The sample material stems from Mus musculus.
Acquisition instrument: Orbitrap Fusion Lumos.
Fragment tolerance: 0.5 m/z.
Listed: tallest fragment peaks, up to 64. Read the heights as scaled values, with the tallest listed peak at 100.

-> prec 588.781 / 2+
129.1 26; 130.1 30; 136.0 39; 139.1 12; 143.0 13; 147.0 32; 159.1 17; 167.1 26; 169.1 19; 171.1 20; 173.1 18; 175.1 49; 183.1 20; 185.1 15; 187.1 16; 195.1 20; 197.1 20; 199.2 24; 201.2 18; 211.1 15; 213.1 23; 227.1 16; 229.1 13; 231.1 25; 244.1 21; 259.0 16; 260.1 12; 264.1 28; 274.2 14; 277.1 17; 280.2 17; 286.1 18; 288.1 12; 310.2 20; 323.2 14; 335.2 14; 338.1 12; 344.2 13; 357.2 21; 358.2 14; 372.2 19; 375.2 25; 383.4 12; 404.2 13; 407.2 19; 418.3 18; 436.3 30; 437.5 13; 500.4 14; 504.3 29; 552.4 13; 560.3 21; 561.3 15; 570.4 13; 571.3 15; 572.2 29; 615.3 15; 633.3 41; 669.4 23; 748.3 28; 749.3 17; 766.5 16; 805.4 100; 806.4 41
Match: [Ammonia-loss]-QFLGDEETVR
Assignment confidence: 99%
Other candidates: n/a
Mods: ammonia loss on the N-terminus; Molecular formula: C51H77N13O19; Explained intensity: 33%; Bonds covered: 8 of 9; Protein: Phosphoglycerate mutase 1 (Pgam1, Q9DBJ1); Species: Mus musculus
Matched peaks:
175.1 y1
231.1 a2
259.0 b2
274.2 y2
344.2 a3
357.2 y3-18
372.2 b3
375.2 y3
504.3 y4
615.3 y5-18
633.3 y5
748.3 y6
749.3 y6 13C
805.4 y7
806.4 y7 13C